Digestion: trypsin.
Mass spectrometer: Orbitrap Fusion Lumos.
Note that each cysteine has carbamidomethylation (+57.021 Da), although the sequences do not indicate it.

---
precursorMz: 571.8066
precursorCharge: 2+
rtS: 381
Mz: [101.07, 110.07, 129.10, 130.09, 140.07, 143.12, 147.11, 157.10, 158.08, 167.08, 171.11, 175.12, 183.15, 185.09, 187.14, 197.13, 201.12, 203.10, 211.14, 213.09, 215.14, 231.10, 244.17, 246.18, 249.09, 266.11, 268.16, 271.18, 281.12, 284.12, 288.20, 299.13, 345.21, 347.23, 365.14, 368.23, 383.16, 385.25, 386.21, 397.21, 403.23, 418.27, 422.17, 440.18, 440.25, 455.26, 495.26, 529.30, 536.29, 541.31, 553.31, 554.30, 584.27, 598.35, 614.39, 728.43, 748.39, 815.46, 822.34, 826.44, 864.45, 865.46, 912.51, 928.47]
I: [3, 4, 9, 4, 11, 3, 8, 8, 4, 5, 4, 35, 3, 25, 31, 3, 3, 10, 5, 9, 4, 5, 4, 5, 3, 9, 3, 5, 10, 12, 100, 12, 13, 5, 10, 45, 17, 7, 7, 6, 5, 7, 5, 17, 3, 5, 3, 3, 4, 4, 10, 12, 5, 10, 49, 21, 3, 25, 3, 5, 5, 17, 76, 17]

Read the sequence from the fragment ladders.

With m/z 571.8066 and charge 2+, the precursor has a neutral mass of 1141.599 Da.

y series, read from the C-terminus, starting from water plus a proton (19.018):
y1 147.11: +128.09 = K
y2 246.18: +99.07 = V
y3 347.23: +101.05 = T
y4 418.27: +71.04 = A
y6 614.39: +196.12 = perhaps P + V (order unknown)
y7 728.43: +114.04 = N
y8 815.46: +87.03 = S
y9 912.51: +97.05 = P
From the end of the y ladder to the whole peptide (MH+): 230.10 = perhaps E + T, or M + V (order unknown)

Sequence with mass gaps: {230.10}PSN{196.12}ATVK.

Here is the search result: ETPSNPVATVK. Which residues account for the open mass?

230.10: ET, 230.090 by calculation
196.12: PV, 196.121 by calculation
Peptide mass: 1141.598 Da (calculated).

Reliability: almost certain
Ions assigned: y_9 (912.51) | y_6 (614.39) | y_8 (815.46) | y_7 (728.43) | int PSN (299.13) | a_2 (203.10) | int PSN-H2O (281.12) | y_1-H2O (129.10) | b_2-H2O (213.09) | y_1 (147.11) | y_4 (418.27) | b_2 (231.10) | y_2 (246.18) | y_3 (347.23) | y_1-NH3 (130.09) | int PSNPV (495.26) | int PVA (268.16)